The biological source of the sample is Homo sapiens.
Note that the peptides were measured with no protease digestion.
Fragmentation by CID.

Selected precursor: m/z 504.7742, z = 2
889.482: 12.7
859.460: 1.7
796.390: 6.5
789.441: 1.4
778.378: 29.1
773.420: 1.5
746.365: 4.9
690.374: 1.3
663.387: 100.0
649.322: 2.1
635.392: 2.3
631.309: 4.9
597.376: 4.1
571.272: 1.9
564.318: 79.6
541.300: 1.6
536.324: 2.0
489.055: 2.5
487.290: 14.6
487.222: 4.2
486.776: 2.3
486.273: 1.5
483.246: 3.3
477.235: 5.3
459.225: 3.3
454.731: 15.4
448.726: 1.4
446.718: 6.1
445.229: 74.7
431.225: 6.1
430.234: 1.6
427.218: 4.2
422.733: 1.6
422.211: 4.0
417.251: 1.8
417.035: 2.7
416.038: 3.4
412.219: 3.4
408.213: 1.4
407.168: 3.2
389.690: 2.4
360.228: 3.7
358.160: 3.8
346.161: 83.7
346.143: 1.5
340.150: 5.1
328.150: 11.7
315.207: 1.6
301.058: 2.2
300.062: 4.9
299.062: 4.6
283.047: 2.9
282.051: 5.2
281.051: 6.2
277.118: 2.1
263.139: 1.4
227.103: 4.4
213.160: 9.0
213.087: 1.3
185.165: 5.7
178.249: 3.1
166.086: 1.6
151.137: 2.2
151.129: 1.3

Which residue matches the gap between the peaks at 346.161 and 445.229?
A gap of 99.068 fits valine (V), residue mass 99.068.

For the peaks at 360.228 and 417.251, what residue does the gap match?
The spacing comes out at 57.023. That corresponds to glycine (G), residue mass 57.021.

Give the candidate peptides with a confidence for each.
VLFGFVPET, 99%

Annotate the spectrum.
a2 (185.17), b2 (213.16), int PE (227.10), y3-H2O (328.15), y3 (346.16), b3 (360.23), b4 (417.25), y4-H2O (427.22), y4 (445.23), a5 (536.32), b5 (564.32), y6-H2O (631.31), a6 (635.39), y6 (649.32), b6 (663.39), y7-H2O (778.38), y7 (796.39), b8 (889.48)

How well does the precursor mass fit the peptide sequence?
m/z (calc) = 504.7737; error = +1.1 ppm.

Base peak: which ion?
The peak at m/z 663.387 is b6: the first 6 residues (VLFGFV), charge 1+.